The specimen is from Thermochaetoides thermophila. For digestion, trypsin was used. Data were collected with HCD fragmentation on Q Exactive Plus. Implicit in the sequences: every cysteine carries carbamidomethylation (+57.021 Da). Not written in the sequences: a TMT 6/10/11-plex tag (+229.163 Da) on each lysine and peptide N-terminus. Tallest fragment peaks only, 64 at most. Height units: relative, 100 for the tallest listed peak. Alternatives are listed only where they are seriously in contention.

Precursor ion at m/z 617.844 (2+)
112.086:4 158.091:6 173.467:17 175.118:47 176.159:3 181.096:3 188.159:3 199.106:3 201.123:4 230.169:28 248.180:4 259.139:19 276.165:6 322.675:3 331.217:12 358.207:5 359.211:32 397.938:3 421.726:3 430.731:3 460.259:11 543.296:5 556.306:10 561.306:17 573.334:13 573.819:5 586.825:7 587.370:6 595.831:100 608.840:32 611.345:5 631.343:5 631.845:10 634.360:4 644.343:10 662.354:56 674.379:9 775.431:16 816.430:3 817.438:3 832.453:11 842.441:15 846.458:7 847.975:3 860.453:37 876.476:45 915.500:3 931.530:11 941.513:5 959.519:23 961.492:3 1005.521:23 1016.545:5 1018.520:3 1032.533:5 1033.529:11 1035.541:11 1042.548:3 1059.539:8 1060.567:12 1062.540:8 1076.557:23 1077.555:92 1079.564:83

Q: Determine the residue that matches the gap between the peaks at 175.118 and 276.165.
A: It works out to 101.047, which fits threonine (T) (residue mass 101.048).

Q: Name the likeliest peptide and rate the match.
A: ETTTPTVTR [0.99]

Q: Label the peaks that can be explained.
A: immonium R-NH3 112.09, y1-NH3 158.09, y1 175.12, internal TP-H2O 181.10, internal TP 199.11, internal TV 201.12, tag ion 230.17, y2-NH3 259.14, y2 276.17, a1 331.22, y3-NH3 358.21, b1 359.21, b2 460.26, b3-H2O 543.30, y5-NH3 556.31, b3 561.31, y5 573.33, prec-H2O++ 608.84, a4 634.36, b4-H2O 644.34, b4 662.35, y6 674.38, y7 775.43, a6 832.45, b6-H2O 842.44, b6 860.45, y8 876.48, a7 931.53, b7-H2O 941.51, b7 959.52, b8-H2O 1042.55, b8 1060.57